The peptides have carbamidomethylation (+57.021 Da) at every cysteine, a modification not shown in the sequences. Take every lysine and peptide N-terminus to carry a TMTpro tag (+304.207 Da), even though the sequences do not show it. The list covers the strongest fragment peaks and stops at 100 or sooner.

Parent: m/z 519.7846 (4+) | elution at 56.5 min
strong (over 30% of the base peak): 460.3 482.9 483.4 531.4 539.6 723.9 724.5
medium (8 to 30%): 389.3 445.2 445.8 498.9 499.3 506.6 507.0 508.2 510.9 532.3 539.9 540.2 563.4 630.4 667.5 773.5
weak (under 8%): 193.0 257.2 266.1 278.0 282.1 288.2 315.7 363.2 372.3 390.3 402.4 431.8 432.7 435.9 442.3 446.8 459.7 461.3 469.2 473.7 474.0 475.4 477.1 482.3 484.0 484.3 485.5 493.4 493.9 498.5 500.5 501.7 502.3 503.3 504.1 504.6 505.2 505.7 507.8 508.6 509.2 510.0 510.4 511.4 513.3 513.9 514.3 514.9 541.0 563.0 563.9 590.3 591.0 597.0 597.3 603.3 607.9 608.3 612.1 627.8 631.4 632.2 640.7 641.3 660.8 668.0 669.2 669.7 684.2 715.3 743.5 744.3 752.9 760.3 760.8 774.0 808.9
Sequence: AHPDHPGTSELVAATLR (firm, 99%)
Mass error: +0.4 ppm
Intensity explained: 43%
Bond coverage: 6 of 16
Stretches of unproven order: A1-E10, L16-R17
What each peak is: 288.2 y2+; 389.3 y3+; 390.3 y3+ isotope; 460.3 y4+; 461.3 y4+ isotope; 482.9 b11+++; 531.4 y5+; 532.3 y5+ isotope; 539.9 b13+++; 563.4 b14+++; 630.4 y6+; 631.4 y6+ isotope; 667.5 b10++ or y13-H2O++; 723.9 b11++; 743.5 y7+; 773.5 b12++ or y15-H2O++

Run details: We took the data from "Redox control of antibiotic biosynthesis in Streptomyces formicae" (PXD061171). Sample origin: Streptomyces formicae. Conditions of this sample: material: whole-cell biomass; medium: SFM agar; time: 5 days growth. Proteolysis: trypsin. Instrument and fragmentation method: Orbitrap Eclipse, CID. The fragment scans are low resolution (about ±0.5 m/z).